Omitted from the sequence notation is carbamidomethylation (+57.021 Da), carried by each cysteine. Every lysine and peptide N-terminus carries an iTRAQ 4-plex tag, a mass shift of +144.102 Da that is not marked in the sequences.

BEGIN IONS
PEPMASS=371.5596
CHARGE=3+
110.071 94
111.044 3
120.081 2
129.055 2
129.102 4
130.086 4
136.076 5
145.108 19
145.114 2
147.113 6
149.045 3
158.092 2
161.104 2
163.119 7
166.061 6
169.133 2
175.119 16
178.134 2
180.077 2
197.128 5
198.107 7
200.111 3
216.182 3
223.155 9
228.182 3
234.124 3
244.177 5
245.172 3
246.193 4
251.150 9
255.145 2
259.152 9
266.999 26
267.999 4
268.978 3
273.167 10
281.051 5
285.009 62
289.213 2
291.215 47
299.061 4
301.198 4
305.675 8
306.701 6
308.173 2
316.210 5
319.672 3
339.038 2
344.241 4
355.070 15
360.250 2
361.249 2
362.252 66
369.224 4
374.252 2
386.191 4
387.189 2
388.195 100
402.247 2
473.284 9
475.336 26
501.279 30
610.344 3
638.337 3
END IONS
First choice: QDIHLAK
Conf.: firm
Calculated mass: 1111.6593 Da
Taxon: Mus musculus
Neutral mass: 1111.657 Da
Fragment assignments: b2 at 388.195, Imm-H at 110.071, y2 at 362.252, y1 at 291.215, b3 at 501.279, y3 at 475.336, whole tag at 145.108, b1 at 273.167, int IH-CO at 223.155, int IH at 251.150, a3 at 473.284, y4++ at 306.701, y2-H2O at 344.241, a1 at 245.172, b4++ at 319.672, a4 at 610.344, b4 at 638.337

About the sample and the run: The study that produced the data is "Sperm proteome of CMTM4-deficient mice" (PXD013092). Sample species: Mus musculus. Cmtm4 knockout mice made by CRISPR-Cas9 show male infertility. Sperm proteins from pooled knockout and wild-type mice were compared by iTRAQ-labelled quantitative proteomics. Experimental condition: material: sperm; itraq mix: Cmtm4 knockout and wild type. Digestion enzyme: trypsin. MS instrument: Q Exactive.